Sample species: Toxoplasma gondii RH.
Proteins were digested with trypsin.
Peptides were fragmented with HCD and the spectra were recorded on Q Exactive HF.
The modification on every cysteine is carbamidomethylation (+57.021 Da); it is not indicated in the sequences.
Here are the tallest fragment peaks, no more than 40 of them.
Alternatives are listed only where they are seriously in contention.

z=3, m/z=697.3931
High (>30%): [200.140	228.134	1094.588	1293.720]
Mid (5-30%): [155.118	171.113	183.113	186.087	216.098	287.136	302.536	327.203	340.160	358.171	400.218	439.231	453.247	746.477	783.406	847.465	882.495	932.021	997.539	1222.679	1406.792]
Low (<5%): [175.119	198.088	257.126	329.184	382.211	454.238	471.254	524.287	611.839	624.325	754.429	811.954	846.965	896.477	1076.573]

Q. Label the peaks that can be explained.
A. 200.140 a2, 1094.588 y10, 228.134 b2, 1293.720 y12, 1222.679 y11, 932.021 y18^2, 327.203 b3, 882.495 y17^2, 783.406 y7, 358.171 int. AANT, 171.113 int. VA, 1406.792 y13, 216.098 int. NT, 997.539 y9, 400.218 int. ANTI, 287.136 int. ANT, 847.465 y16^2 isotope, 186.087 int. AN, 1076.573 y10-H2O, 175.119 y1, 896.477 y8, 846.965 y16^2, 329.184 int. NTI, 611.839 y11^2, 198.088 int. NT-H2O, 257.126 int. AAN, 754.429 y14^2

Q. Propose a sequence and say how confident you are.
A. NIVAANTIAKPTISSFSSLR
Probability: 99%
Alternative assignments: none

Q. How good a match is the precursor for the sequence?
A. Using the theoretical m/z of 697.3917, one obtains an error of +2.1 ppm.

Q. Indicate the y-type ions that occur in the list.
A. y1, y7, y8, y9, y10, y11, y12, y13, y14, y16, y17 and y18.